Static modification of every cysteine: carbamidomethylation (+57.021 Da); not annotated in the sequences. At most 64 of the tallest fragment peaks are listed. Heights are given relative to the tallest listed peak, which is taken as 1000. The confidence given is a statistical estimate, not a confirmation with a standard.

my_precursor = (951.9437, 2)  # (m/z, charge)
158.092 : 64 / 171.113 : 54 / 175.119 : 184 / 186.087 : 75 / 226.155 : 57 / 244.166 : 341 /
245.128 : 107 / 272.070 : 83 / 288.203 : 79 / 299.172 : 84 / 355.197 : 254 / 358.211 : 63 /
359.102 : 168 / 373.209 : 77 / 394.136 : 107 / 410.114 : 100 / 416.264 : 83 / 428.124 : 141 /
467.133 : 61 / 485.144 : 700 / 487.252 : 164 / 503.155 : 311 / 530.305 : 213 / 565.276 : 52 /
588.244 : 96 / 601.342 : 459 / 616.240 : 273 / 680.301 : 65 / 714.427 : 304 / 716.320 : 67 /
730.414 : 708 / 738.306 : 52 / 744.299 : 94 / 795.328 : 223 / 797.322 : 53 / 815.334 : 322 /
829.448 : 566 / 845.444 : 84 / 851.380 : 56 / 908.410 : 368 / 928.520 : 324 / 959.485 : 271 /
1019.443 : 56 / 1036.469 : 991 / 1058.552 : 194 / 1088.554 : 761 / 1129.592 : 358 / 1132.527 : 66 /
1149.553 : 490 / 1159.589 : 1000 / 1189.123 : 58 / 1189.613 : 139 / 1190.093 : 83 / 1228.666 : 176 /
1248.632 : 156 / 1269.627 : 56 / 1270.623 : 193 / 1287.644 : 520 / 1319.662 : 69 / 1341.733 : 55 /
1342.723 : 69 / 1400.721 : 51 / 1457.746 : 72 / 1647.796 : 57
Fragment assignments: 175.119 [y1 +R]; 288.203 [y2 +I]; 416.264 [y3 +Q]; 530.305 [y4 +N]; 601.342 [y5 +A]; 714.427 [y6 +I]; 829.448 [y7 +D]; 928.520 [y8 +V]; 1088.554 [y9 +C]; 1159.589 [y10 +A]; 1287.644 [y11 +Q]; 1400.721 [y12 +L]; 1457.746 [y13 +G]; 272.070 [b2 +[Gln->pyro-Glu]-QC]; 359.102 [b3 +S]; 503.155 [b5 +SG]; 616.240 [b6 +L]; 744.299 [b7 +Q]; 815.334 [b8 +A]; 158.092 [y1-NH3]; 1269.627 [y11-H2O]; 1270.623 [y11-NH3]; 428.124 [b4-H2O]; 485.144 [b5-H2O]; 797.322 [b8-H2O]; 588.244 [a6]; 171.113 [GL internal]; 186.087 [AN internal]; 299.172 [GLQ internal]
Plausible peptides:
* [Gln->pyro-Glu]-QCSSGLQACVDIANQIR [99%]
Modified residues: cyclisation to pyroglutamate on the N-terminus | Theoretical neutral mass: 1901.8724 Da | Mass error: +0.2 ppm | Explained intensity: 54% | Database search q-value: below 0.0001 | Organism: Sordaria macrospora | Observed mass: 1901.873 Da

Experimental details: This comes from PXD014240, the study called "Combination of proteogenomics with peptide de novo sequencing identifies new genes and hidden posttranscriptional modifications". The specimen is from Sordaria macrospora. The sample: strain: R19027 (wild type); genotype: wild type; genome: PRJNA391581; material: mycelium; time: 7 days; medium: BMM liquid medium; method: trypsin digestion, pH 8. Digestion enzyme: trypsin.